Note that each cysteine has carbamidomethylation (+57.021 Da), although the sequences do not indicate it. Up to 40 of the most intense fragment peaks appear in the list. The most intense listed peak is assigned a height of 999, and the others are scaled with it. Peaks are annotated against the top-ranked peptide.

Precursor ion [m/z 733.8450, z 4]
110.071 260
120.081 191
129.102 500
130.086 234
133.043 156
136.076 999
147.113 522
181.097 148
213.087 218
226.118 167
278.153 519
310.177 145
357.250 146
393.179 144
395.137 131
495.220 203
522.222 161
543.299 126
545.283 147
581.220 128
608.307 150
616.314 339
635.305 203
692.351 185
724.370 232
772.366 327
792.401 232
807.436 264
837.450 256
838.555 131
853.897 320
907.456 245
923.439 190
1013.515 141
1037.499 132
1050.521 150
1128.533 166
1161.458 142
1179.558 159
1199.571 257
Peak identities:
| m/z | ion |
|---|---|
| 147.113 | y1+ +K |
| 278.153 | y2+ +M |
| 393.179 | y3+ +D |
| 522.222 | y4+ +E |
| 635.305 | y5+ +L |
| 1013.515 | y8+ +HQI |
| 1128.533 | y9+ +D |
| 1199.571 | y10+ +A |
| 692.351 | y12++ +AL |
| 772.366 | y13++ +C |
| 853.897 | y14++ +Y |
| 616.314 | b6+ |
| 129.102 | y1-H2O+ |
| 130.086 | y1-NH3+ |
| 226.118 | b2-H2O+ |
| 213.087 | PD internal |
| 395.137 | YCA internal |
| 110.071 | imm H |
| 133.043 | imm C(cam) |
| 136.076 | imm Y |
Top hit: DKVAMAPDGNGGLYCALADHQILEDMK
Match confidence: 0.99
Modifications: only the fixed ones | Calculated mass: 2931.3565 Da | Share of listed intensity explained: 63% | Backbone bonds with an ion: 12 of 26 | Protein match: UDP-N-acetylhexosamine pyrophosphorylase-like protein 1 (Uap1l1, Q3TW96) | Position in protein: 217-243 | Protein's organism: Mus musculus | Neutral mass: 2931.351 Da | Residues whose order the peaks leave open: D1-A6, P7-L13, A16-L17, H20-I22
Apparently also in the isolation window: LHDINAQMVEDQGFLDSLR/3 at m/z 734.36, with b7+ 792.401, y7+ 807.436, b8+ 923.439, y9+ 1050.521, y10+ 1179.558

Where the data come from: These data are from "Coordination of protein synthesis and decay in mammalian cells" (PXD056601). Material from Mus musculus was analysed. Digested with trypsin. Fragmentation by HCD; spectra measured on Orbitrap Exploris 480.